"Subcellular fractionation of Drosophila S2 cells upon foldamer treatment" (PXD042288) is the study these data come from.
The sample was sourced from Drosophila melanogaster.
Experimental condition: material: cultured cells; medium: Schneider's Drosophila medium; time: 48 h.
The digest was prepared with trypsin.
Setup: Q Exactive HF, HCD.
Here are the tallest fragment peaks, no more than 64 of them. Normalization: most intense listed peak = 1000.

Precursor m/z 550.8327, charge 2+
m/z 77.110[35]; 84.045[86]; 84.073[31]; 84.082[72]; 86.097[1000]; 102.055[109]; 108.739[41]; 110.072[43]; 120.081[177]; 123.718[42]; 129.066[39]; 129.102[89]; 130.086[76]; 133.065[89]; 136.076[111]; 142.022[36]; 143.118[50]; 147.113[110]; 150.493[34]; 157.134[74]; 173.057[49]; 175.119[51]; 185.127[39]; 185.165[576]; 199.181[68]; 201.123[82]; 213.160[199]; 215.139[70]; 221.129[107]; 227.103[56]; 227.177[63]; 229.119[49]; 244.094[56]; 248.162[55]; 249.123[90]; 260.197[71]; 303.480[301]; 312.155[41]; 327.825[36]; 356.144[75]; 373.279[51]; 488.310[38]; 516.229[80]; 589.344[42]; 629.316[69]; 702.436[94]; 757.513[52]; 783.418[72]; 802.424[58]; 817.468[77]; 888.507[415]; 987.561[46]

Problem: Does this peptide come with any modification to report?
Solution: No, nothing to report.

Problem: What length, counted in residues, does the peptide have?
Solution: Peptide length = 10 residues.

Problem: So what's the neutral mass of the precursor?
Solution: 1099.651 Da, which is the difference m/z − 1.00728 multiplied by 2.

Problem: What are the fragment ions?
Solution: 86.097: immonium L/I, 185.165: a2, 888.507: y8, 213.160: b2, 147.113: y1, 702.436: y6, 129.102: y1-H2O, 201.123: int(DL-CO), 817.468: y7, 130.086: y1-NH3, 84.082: immonium K-NH3, 260.197: y2, 215.139: int(LT), 199.181: int(LI-CO), 227.177: int(LI), 373.279: y3, 229.119: int(DL), 987.561: y9, 589.344: y5, 488.310: y4

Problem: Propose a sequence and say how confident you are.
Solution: LVADLTDLIK [0.99]

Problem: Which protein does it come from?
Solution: E3 ubiquitin-protein ligase Ubr3 (Ubr3, Q9W3M3), residues 1673 to 1682.

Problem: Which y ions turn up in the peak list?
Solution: y1, y2, y3, y4, y5, y6, y7, y8 and y9.

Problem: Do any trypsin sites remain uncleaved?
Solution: Missed cleavages: none.